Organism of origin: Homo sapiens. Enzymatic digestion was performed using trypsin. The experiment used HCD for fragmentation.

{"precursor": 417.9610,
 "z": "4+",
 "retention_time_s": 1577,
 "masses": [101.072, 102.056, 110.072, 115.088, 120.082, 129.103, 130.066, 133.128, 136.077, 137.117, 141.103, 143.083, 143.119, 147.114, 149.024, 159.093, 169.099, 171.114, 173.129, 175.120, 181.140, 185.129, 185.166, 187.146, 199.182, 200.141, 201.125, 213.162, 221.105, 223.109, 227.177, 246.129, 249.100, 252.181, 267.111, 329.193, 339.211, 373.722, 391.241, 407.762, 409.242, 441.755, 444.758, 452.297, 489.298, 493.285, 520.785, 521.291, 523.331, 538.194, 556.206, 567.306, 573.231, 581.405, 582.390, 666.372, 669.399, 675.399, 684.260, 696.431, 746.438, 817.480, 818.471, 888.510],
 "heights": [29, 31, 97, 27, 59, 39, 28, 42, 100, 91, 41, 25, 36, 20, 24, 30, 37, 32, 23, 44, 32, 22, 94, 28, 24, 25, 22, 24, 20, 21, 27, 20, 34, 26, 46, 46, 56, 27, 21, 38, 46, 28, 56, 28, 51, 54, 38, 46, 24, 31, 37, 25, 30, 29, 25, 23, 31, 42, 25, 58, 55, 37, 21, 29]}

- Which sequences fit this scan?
  1. EHSSDQPAAASVWKR (confidence 99%)

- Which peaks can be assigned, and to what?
  101.072 = Imm-Q; 102.056 = a(1); 110.072 = Imm-H; 159.093 = Imm-W; 175.120 = y(1); 249.100 = b(2)-H2O; 267.111 = b(2); 329.193 = y(9)³⁺; 373.722 = y(6)²⁺; 409.242 = y(7)²⁺; 444.758 = y(8)²⁺; 489.298 = y(3); 493.285 = y(9)²⁺; 538.194 = b(5)-H2O; 556.206 = b(5); 675.399 = y(5); 684.260 = b(6); 746.438 = y(6); 817.480 = y(7); 888.510 = y(8)

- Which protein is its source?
  E3 ubiquitin-protein transferase MAEA (MAEA, Q7L5Y9), residues 108 to 122.